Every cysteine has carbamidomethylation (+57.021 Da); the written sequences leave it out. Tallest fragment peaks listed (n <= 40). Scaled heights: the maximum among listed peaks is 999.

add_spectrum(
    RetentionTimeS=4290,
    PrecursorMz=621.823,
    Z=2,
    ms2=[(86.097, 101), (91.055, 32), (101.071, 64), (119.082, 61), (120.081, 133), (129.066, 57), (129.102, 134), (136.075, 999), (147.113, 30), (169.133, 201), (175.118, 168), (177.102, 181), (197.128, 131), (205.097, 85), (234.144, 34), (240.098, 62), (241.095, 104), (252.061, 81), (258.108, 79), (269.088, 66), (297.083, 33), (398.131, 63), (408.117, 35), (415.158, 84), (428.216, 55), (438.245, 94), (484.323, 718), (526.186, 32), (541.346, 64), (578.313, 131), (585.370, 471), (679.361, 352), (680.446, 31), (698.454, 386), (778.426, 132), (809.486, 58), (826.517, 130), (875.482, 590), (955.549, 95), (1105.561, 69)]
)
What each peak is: y1 = 147.113, y2 = 234.144, y6 = 578.313, y7 = 679.361, y8 = 778.426, y9 = 875.482, y9^2 = 438.245, b2 = 205.097, y1-18 = 129.102, a2 = 177.102, PV-28 internal = 169.133, PV internal = 197.128, immonium F = 120.081, immonium Y = 136.075
Call: GFYPVTGSTVSK [0.99]
Monoisotopic mass: 1241.6292 Da
Matched intensity: 50%
Cleavages seen: 7 of 11
Precursor neutral mass: 1241.631 Da
Order taken from the database: G1-F2, G7-V10

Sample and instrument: Protein digestion was performed with trypsin. The experiment used Q Exactive Plus as its mass spectrometer.